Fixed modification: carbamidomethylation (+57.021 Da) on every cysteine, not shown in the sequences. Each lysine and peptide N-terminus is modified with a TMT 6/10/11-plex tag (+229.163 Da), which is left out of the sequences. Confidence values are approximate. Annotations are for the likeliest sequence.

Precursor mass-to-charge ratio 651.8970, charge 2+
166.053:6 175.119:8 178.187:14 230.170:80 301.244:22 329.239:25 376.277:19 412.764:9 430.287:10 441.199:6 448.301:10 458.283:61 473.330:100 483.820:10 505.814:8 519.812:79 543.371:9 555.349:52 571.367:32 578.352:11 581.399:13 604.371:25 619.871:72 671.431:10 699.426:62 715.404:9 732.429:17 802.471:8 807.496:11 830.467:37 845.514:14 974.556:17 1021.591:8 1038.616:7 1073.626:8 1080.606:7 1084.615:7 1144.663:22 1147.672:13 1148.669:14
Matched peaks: 376.277 y1, 473.330 y2, 604.371 y3, 732.429 y4, 845.514 y5, 974.556 y6, 329.239 b1, 458.283 b2, 571.367 b3, 699.426 b4, 830.467 b5, 715.404 y4-17, 301.244 a1, 430.287 a2, 543.371 a3, 671.431 a4, 802.471 a5, 230.170 intact tag
Rank 1: VEIQMPK
ID confidence: 99%
Elemental formula: C53[13C]8H105N11[15N]2O15S
Precursor mass error: +0.9 ppm
Matched intensity: 59%
Bond coverage: 6 of 6
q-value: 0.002
Source protein: Septin-9 (SEPTIN9, Q9UHD8)
Protein positions: 188-194
Species: Homo sapiens
Order not shown by the fragments: none

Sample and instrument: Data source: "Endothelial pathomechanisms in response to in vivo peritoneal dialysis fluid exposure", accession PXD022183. The sample was prepared from Homo sapiens. The digest was prepared with trypsin. Spectra were recorded on Q Exactive using HCD fragmentation.